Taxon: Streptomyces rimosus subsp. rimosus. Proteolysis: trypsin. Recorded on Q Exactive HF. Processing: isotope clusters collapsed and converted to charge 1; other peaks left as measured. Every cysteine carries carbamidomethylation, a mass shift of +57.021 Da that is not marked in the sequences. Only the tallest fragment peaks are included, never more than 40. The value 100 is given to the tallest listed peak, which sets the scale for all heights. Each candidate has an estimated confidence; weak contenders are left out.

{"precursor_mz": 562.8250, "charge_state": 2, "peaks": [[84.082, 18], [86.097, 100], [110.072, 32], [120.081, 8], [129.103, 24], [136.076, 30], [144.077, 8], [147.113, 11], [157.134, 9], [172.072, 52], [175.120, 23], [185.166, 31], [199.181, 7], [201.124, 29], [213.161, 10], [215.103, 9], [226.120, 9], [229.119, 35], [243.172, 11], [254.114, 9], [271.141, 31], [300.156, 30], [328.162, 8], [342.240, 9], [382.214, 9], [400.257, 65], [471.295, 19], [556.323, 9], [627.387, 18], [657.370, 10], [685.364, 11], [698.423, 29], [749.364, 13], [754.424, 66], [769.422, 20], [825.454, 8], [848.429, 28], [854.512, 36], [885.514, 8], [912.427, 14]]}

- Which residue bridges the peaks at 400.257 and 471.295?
  Gap: 71.038 | Match: alanine (A) | Residue mass: 71.037

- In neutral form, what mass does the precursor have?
  Mass (neutral) 1123.635 Da, computed as (m/z − 1.00728) × 2.

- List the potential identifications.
  NGVGVAGVAPGVK (very strong, 99%)

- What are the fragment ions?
  y1 at 147.113, y4 at 400.257, y5 at 471.295, y7 at 627.387, y8 at 698.423, y10 at 854.512, b2 at 172.072, b3 at 271.141, b4 at 328.162, y1-18 at 129.103, b3-17 at 254.114, a2 at 144.077, internal-APG at 226.120, K-17 immonium at 84.082